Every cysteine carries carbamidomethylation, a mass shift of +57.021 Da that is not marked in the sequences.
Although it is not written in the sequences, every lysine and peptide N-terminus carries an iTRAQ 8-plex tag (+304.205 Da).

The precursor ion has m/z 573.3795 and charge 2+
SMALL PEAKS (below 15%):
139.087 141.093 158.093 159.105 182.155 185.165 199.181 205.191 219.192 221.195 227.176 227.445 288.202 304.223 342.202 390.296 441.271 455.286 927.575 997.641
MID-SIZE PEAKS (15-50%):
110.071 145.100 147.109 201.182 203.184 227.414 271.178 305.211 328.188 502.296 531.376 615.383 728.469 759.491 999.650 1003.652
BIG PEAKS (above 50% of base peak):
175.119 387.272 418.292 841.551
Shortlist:
* LIIDVIR (99%)
PTMs: only the fixed ones
Molecular formula: C46[13C]7H96N13[15N]O13
Error: -3.7 ppm
Share of listed intensity explained: 56%
Cleavages seen: 6 of 6
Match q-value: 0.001
Stretches of unproven order: none
Fragment assignments: 387.272 y3 | 175.119 y1 | 418.292 b1 | 728.469 y6 | 531.376 b2 | 759.491 b4 | 615.383 y5 | 271.178 y2-NH3 | 502.296 y4 | 305.211 cleaved tag | 328.188 int IDV | 342.202 int IID | 441.271 int IIDV | 199.181 int II-CO | 227.176 int II | 288.202 y2 | 158.093 y1-NH3 | 390.296 a1

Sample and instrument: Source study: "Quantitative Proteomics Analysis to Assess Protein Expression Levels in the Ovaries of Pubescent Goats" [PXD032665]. organism=Capra hircus. Cleaved with trypsin. MS instrument: Q Exactive HF.